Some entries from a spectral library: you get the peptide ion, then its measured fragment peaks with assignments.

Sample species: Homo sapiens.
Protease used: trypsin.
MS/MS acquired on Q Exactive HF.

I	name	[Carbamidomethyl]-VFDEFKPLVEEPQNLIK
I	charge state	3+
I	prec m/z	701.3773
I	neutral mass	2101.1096
MZ,height,Ion
147.113,117,y(1)
155.118,71,
183.149,104,int PL-28
200.139,421,int NL-28
203.154,58,
211.144,105,int PL
219.149,62,
226.118,74,int PQ
228.135,132,int NL
231.149,179,
240.147,52,
245.077,237,int DE
259.144,48,
260.197,82,y(2)
263.102,124,int FD
276.171,999,a(2)
304.165,102,b(2)
310.212,66,int PLV
340.160,126,int PQN
356.720,72,y(6)^2
374.177,39,
392.145,325,int FDE
419.192,104,b(3)
438.307,43,int KPLV
439.255,40,int PLVE
453.246,131,int PQNL
487.321,68,y(4)
511.219,42,
522.292,42,
539.212,80,int FDEF
548.233,110,b(4)
564.278,42,
566.330,63,int PQNLI
567.349,44,
568.290,64,
640.368,51,y(11)^2
695.422,44,
696.409,56,
704.416,41,y(12)^2
712.435,566,y(6)
714.433,61,
730.371,37,
823.473,48,y(7)-18
829.448,39,
841.477,133,y(7)
899.981,73,y(15)^2
952.520,40,
970.518,265,y(8)
972.510,46,
973.520,72,y(16)^2
976.520,46,
1020.535,52,
1041.490,39,
1042.497,63,
1043.496,71,
1069.589,143,y(9)
1087.534,56,
1133.618,41,
1173.529,80,
1174.531,252,
1182.673,66,y(10)
1261.712,52,y(11)-18
1262.696,66,y(11)-17
1279.725,782,y(11)
Match probability: 90%

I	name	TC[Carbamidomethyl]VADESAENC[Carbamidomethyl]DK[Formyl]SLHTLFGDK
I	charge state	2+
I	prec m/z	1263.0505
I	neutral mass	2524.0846
MZ,height,Ion
175.119,129,
186.077,137,
204.087,397,
217.245,131,
217.266,107,
227.049,111,
244.167,211,
262.086,999,b(2)
262.139,113,y(2)
270.145,615,
319.161,583,y(3)
333.189,171,
361.154,770,b(3)
366.140,223,
432.191,213,b(4)
446.167,113,int C[Carbamidomethyl]VAD
466.230,675,y(4)
547.216,270,b(5)
579.313,469,y(5)
676.262,138,b(6)
680.363,729,y(6)
763.287,105,b(7)
799.401,108,y(7)-18
816.316,125,b(8)-18
817.421,689,y(7)
930.496,228,y(8)
963.359,146,b(9)
966.523,420,
976.968,184,
989.948,106,y(17)^2
1017.534,398,y(9)
1076.518,109,
1173.632,363,y(10)
1233.655,107,
1245.558,128,
1254.546,267,parent-17^2
1268.681,189,
1269.662,116,
1288.647,189,y(11)
1380.712,119,
1448.681,255,y(12)
1546.709,122,
1562.717,505,y(13)
1673.754,163,y(14)-18
1691.757,376,y(14)
1762.817,411,y(15)
1789.838,117,
1790.865,108,
1832.822,111,y(16)-17
1833.793,154,
1846.772,145,
1849.852,457,y(16)
1852.879,109,
1854.940,151,
1855.910,154,
1932.020,183,
1952.920,149,
1979.892,184,
1980.849,111,
2059.859,170,b(18)
2093.904,215,y(18)
2164.926,124,y(19)
2165.950,183,
2207.928,135,
Match probability: 90%

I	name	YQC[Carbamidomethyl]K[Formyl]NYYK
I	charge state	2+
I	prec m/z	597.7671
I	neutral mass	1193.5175
MZ,height,Ion
83.061,50,
84.045,173,imm Q-17
84.081,358,imm K-17
84.248,29,
86.097,267,
91.054,41,
101.071,83,imm Q
102.055,123,
110.071,495,
112.496,27,
119.049,63,
120.081,157,
129.066,48,
129.102,459,y(1)-18
130.086,235,y(1)-17
133.043,87,imm C(cam)
136.076,999,imm Y
141.066,40,
147.045,71,
147.113,406,y(1)
157.133,38,
166.098,54,
175.119,158,
181.061,32,
181.097,272,
201.122,33,
212.103,38,
213.086,48,
218.224,80,
223.108,93,
229.119,39,
235.118,39,
239.114,121,
240.136,42,
241.081,36,
246.181,87,
257.164,41,
258.144,65,
272.171,88,
275.103,98,b(2)-17
292.129,138,b(2)
310.176,69,y(2)
317.129,38,
431.170,72,int C[Carbamidomethyl]K[Formyl]N
473.236,46,y(3)
499.295,53,
566.238,42,
587.279,49,y(4)
589.799,47,
594.233,44,int C[Carbamidomethyl]K[Formyl]NY
599.377,124,
603.333,41,
646.343,38,
705.263,36,b(5)-17
710.390,38,
722.298,47,b(5)
729.969,34,
743.373,68,y(5)
775.393,65,
903.403,212,y(6)
951.447,54,
958.518,71,
1014.427,56,y(7)-17
1059.573,39,
Match probability: 90%